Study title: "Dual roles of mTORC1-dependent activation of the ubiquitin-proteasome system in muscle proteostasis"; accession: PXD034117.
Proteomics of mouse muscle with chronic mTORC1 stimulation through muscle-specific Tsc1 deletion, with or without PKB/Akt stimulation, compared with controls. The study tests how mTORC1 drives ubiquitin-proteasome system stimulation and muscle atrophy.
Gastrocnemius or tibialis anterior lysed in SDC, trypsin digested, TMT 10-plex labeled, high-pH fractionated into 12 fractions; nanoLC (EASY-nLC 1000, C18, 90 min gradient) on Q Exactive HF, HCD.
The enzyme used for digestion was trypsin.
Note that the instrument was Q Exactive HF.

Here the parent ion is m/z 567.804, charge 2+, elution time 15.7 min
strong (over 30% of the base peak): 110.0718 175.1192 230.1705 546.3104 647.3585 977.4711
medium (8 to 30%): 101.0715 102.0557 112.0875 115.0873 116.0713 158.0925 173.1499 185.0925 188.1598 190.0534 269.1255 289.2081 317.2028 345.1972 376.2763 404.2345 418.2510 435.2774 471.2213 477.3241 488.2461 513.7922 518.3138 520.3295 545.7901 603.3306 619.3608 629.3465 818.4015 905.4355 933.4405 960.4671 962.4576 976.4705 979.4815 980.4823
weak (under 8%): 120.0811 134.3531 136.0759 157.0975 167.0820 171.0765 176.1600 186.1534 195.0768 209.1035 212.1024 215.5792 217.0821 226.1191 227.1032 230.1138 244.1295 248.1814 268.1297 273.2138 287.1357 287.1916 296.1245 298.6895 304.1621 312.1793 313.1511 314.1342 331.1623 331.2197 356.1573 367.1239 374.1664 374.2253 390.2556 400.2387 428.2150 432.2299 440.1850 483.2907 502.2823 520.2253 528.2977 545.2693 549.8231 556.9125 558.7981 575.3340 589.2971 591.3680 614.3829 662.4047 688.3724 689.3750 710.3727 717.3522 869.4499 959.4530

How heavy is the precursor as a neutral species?
Taking the proton mass 1.00728 off the m/z and then multiplying by 2 gives 1133.593 Da.

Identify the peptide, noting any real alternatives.
1) [+229.1629]-STQTPSER, confident, 99%

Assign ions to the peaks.
| m/z | ion |
|---|---|
| 175.1192 | y1+ |
| 304.1621 | y2+ |
| 488.2461 | y4+ |
| 589.2971 | y5+ |
| 717.3522 | y6+ |
| 818.4015 | y7+ |
| 317.2028 | b1+ |
| 418.2510 | b2+ |
| 546.3104 | b3+ |
| 647.3585 | b4+ |
| 158.0925 | y1-NH3+ |
| 287.1357 | y2-NH3+ |
| 374.1664 | y3-NH3+ |
| 471.2213 | y4-NH3+ |
| 400.2387 | b2-H2O+ |
| 528.2977 | b3-H2O+ |
| 629.3465 | b4-H2O+ |
| 289.2081 | a1+ |
| 390.2556 | a2+ |
| 518.3138 | a3+ |
| 619.3608 | a4+ |
| 558.7981 | prec-H2O++ |
| 296.1245 | internal-PSE-H2O |
| 313.1511 | internal-TQT-H2O |
| 314.1342 | internal-PSE |
| 331.1623 | internal-TQT |
| 428.2150 | internal-TQTP |
| 101.0715 | immonium Q |
| 102.0557 | immonium E |
| 112.0875 | immonium R-NH3 |
| 230.1705 | tag ion |

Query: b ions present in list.
b1, b2, b3 and b4.

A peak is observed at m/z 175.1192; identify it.
The peak at m/z 175.1192 comes from y1+, that is, the last residue (R), charge 1+.

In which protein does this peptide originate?
AP-5 complex subunit zeta-1 (Ap5z1, Q3U829), residues 486 to 493 (shared; other genes: 1).

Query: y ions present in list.
y1, y2, y4, y5, y6 and y7.